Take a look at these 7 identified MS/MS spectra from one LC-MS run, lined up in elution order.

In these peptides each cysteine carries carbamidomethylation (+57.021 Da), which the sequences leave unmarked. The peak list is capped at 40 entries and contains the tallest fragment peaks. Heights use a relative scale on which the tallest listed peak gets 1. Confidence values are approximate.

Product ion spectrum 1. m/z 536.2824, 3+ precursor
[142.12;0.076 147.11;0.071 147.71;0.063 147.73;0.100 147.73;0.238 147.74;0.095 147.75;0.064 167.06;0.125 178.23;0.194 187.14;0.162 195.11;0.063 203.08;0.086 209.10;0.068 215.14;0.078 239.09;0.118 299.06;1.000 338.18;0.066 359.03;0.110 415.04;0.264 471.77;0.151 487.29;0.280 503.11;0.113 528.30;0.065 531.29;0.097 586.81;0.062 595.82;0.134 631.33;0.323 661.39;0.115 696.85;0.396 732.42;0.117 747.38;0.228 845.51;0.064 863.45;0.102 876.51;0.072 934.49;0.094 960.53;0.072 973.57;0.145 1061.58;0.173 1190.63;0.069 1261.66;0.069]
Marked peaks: [(147.11, "y1"), (187.14, "a2"), (215.14, "b2"), (471.77, "y9-H2O²⁺"), (531.29, "y10²⁺"), (586.81, "y11-H2O²⁺"), (595.82, "y11²⁺"), (631.33, "y12²⁺"), (661.39, "y6"), (696.85, "y13²⁺"), (732.42, "y7"), (747.38, "y14²⁺"), (845.51, "y8"), (960.53, "y9"), (1061.58, "y10"), (1190.63, "y11"), (1261.66, "y12")]
Call: LTMAETDLAKTEGVK, probability 99%

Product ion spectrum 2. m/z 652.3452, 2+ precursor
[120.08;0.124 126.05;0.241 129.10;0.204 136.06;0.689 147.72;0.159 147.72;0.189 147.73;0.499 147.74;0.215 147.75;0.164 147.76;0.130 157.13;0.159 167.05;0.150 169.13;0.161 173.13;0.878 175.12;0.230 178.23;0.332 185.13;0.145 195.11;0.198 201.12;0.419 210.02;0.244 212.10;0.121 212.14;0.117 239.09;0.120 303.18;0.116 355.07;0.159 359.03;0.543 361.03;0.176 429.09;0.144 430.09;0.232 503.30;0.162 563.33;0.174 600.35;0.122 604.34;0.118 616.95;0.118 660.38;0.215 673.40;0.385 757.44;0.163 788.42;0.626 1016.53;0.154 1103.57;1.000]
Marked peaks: [(173.13, "a2"), (175.12, "y1"), (201.12, "b2"), (303.18, "y2"), (673.40, "y6"), (788.42, "y7"), (1016.53, "y9"), (1103.57, "y10")]
Call: TVSDIDGTIVQR, probability 99%

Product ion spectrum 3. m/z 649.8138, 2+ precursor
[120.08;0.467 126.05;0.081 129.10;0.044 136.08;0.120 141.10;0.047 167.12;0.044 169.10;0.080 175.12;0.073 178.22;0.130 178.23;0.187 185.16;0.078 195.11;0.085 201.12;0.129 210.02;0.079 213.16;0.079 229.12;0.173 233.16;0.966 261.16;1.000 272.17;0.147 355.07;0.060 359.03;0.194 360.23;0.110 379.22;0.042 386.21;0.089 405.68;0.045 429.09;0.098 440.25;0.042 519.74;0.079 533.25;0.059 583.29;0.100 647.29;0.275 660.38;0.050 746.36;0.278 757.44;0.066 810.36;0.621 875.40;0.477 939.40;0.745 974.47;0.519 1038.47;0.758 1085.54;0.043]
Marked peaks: [(120.08, "imm. F"), (136.08, "imm. Y"), (175.12, "y1"), (185.16, "int(LV-CO)"), (201.12, "int(VE-CO)"), (213.16, "int(LV)"), (229.12, "int(VE)"), (233.16, "a2"), (261.16, "b2"), (272.17, "y2"), (360.23, "b3"), (386.21, "y3"), (405.68, "y6²⁺"), (519.74, "y8²⁺"), (533.25, "y4"), (583.29, "y5-CH4SO"), (647.29, "y5"), (746.36, "y6-CH4SO"), (810.36, "y6"), (875.40, "y7-CH4SO"), (939.40, "y7"), (974.47, "y8-CH4SO"), (1038.47, "y8")]
Call: FLVEYNM[Oxidation]NPR, probability 99%

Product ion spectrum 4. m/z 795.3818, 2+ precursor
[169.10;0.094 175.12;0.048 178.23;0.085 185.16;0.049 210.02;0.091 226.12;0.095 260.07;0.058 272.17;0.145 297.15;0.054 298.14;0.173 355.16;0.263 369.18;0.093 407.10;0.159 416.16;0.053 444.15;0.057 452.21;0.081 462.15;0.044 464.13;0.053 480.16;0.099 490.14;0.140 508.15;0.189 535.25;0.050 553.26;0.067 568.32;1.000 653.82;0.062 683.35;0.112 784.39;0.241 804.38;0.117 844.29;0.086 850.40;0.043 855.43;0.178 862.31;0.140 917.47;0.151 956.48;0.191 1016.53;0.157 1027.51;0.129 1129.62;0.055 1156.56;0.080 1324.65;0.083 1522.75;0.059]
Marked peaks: [(175.12, "y1"), (804.38, "y7"), (917.47, "y8"), (1016.53, "y9"), (1129.62, "y10")]
Call: NGCEIVLSQDDAIR, probability 90%

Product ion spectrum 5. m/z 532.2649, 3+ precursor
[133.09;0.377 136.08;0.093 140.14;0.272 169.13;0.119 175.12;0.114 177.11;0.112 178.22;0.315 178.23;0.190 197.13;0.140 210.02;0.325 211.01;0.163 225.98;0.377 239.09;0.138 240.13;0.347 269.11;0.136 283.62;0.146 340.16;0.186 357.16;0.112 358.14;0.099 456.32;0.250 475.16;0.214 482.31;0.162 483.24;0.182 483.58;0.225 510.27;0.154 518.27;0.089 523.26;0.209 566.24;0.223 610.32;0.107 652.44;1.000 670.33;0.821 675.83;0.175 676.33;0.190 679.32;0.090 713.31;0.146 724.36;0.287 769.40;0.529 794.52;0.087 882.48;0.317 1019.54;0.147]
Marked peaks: [(136.08, "imm. Y"), (175.12, "y1"), (357.16, "b6²⁺"), (358.14, "int(PME)"), (483.24, "y12³⁺"), (483.58, "y12³⁺+i"), (510.27, "y8²⁺"), (523.26, "y4"), (566.24, "int(PMEAH)"), (610.32, "y10²⁺"), (670.33, "y5"), (675.83, "y11²⁺"), (676.33, "y11²⁺+i"), (679.32, "int(PMEAHL)"), (713.31, "b6"), (724.36, "y12²⁺"), (769.40, "y6"), (882.48, "y7"), (1019.54, "y8")]
Call: FPMEAHLVFYNAR, probability 99%

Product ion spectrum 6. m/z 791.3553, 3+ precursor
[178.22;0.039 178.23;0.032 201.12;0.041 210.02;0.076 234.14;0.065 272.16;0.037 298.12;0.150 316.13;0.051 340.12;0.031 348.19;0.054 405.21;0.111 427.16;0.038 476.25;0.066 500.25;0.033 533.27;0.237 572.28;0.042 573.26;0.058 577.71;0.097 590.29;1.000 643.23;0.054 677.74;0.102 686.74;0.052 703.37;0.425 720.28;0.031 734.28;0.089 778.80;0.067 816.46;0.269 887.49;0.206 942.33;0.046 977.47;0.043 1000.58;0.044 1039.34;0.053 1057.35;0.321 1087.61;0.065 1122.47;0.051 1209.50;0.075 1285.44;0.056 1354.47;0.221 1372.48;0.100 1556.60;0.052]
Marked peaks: [(201.12, "int(SL)"), (234.14, "y2"), (272.16, "int(SLA)"), (298.12, "int(PMS-H2O)"), (316.13, "int(PMS)"), (348.19, "y3"), (405.21, "y4"), (476.25, "y5"), (500.25, "int(PMSLA)"), (533.27, "y6"), (572.28, "y7-H2O"), (573.26, "y7-NH3"), (590.29, "y7"), (703.37, "y8"), (816.46, "y9"), (887.49, "y10"), (942.33, "b11"), (1000.58, "y11"), (1039.34, "b12-H2O"), (1057.35, "b12"), (1087.61, "y12"), (1285.44, "b14"), (1354.47, "b15-H2O"), (1372.48, "b15"), (1556.60, "b17")]
Call: GSASSGM[Oxidation]SGGM[Oxidation]DPMSLALLGGAGNSK, probability 99%

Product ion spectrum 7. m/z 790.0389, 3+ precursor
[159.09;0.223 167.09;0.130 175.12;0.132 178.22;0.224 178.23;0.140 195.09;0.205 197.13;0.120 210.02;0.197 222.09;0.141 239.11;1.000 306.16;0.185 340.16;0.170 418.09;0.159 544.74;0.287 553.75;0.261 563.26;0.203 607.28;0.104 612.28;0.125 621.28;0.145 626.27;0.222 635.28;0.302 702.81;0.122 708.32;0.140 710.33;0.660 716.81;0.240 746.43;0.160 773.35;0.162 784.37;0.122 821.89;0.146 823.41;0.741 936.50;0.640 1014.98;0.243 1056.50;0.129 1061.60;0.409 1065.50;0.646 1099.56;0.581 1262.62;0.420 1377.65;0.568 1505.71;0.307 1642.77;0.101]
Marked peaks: [(175.12, "y1"), (239.11, "b2"), (306.16, "y2"), (340.16, "b3"), (544.74, "b10-H2O²⁺"), (553.75, "b10²⁺"), (563.26, "y4"), (607.28, "b6-H2O"), (626.27, "b11-H2O²⁺"), (635.28, "b11²⁺"), (710.33, "y5"), (716.81, "b12²⁺"), (773.35, "b13²⁺"), (784.37, "precursor-NH3³⁺"), (821.89, "y12²⁺"), (823.41, "y6"), (936.50, "y7"), (1014.98, "y16²⁺"), (1056.50, "y17-H2O²⁺"), (1065.50, "y17²⁺"), (1099.56, "y8"), (1262.62, "y9"), (1377.65, "y10"), (1505.71, "y11"), (1642.77, "y12")]
Call: THTGEVTHQDYYLLFQEMR, probability 99%

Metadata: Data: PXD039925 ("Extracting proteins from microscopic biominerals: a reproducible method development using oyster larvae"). The sample derives from Magallana hongkongensis. Sample details: material: larval shell; time: larva. The digestion used trypsin. Recorded with HCD fragmentation (instrument: Orbitrap Fusion Lumos).